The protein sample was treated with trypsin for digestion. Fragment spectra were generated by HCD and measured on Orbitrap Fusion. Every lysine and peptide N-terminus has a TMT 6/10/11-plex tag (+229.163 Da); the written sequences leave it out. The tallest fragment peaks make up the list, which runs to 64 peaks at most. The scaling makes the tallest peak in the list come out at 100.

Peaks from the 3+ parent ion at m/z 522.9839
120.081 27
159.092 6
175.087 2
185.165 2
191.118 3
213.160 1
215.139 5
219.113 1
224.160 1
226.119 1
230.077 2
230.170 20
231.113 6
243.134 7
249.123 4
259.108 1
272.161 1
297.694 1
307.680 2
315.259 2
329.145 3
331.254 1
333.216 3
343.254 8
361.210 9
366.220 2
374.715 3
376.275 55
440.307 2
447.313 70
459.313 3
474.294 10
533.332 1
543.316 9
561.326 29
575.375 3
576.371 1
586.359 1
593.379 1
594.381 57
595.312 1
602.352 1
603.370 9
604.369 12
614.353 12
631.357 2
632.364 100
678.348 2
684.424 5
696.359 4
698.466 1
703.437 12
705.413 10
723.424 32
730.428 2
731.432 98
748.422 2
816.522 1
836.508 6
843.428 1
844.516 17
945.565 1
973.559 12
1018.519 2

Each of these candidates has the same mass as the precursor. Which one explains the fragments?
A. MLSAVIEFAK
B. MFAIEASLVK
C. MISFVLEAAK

Answer: A
How many b and y ions match? 14 for A, 2 for B and 6 for C.

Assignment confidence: almost certain, 99%
What each peak is: 120.08: immonium F, 185.17: int(VI-CO), 191.12: int(FA-CO), 213.16: int(VI), 215.14: int(IE-CO), 219.11: int(FA), 224.16: y_2++, 230.17: intact tag, 243.13: int(IE), 272.16: int(LSA), 297.69: y_3++, 333.22: a_1, 361.21: b_1, 376.28: y_1, 447.31: y_2, 474.29: b_2, 533.33: a_3, 543.32: b_3-H2O, 561.33: b_3, 576.37: y_3-H2O, 594.38: y_3, 604.37: a_4, 614.35: b_4-H2O, 632.36: b_4, 703.44: a_5, 705.41: y_4-H2O, 723.42: y_4, 731.43: b_5, 816.52: a_6, 836.51: y_5, 844.52: b_6, 945.57: a_7, 973.56: b_7